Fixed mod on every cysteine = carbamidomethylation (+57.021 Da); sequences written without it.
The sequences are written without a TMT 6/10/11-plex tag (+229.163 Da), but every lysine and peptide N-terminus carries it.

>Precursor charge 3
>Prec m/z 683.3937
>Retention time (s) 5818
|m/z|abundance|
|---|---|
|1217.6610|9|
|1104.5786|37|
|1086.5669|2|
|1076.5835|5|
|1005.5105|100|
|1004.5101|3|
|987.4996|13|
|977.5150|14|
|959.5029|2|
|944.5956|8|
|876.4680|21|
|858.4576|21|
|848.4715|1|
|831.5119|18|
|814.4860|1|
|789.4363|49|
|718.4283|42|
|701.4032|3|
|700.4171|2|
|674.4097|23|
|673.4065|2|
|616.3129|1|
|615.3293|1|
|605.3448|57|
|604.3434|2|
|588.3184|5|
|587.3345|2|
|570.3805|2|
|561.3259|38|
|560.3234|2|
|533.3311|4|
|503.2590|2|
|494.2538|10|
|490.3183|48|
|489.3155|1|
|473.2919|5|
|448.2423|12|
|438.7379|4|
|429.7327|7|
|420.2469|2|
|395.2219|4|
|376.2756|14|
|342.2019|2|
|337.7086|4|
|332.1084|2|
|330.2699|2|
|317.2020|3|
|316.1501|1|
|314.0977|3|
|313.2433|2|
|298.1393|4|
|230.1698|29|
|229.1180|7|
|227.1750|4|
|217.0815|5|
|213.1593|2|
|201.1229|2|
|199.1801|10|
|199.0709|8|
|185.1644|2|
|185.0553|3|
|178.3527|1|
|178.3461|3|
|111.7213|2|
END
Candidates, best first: {"SMILDSEVLLIDNK": 0.99}
PTMs: only the fixed ones; Elemental formula: C85[13C]8H160N18[15N]2O28S; Monoisotopic mass: 2047.1641 Da; Mass error: -2.3 ppm; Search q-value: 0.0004; Source protein: DNA ligase 3 (LIG3, P49916); Location: 554-567; Species: Homo sapiens; Order not shown by the fragments: none
Identified fragments: 376.2756: y1 | 490.3183: y2 | 605.3448: y3 | 718.4283: y4 | 831.5119: y5 | 944.5956: y6 | 317.2020: b1 | 448.2423: b2 | 561.3259: b3 | 674.4097: b4 | 789.4363: b5 | 876.4680: b6 | 1005.5105: b7 | 1104.5786: b8 | 1217.6610: b9 | 473.2919: y2-NH3 | 587.3345: y3-H2O | 588.3184: y3-NH3 | 700.4171: y4-H2O | 701.4032: y4-NH3 | 814.4860: y5-NH3 | 858.4576: b6-H2O | 987.4996: b7-H2O | 1086.5669: b8-H2O | 420.2469: a2 | 533.3311: a3 | 848.4715: a6 | 977.5150: a7 | 1076.5835: a8 | 185.1644: int. VL-CO | 199.0709: int. SE-H2O | 199.1801: int. IL-CO | 201.1229: int. LD-CO | 213.1593: int. VL | 217.0815: int. SE | 227.1750: int. IL | 229.1180: int. LD | 298.1393: int. LDS-H2O | 314.0977: int. DSE-H2O | 316.1501: int. LDS | 332.1084: int. DSE | 342.2019: int. ILD | 230.1698: intact tag

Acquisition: Organisms in this study: Homo sapiens and Mus musculus. Sample details: material: patient-derived xenograft tumor; clinical group: ER-positive breast cancer; fraction: 05. The protein sample was treated with trypsin for digestion. The peptide ions were fragmented by HCD; the mass spectrometer was LTQ Orbitrap.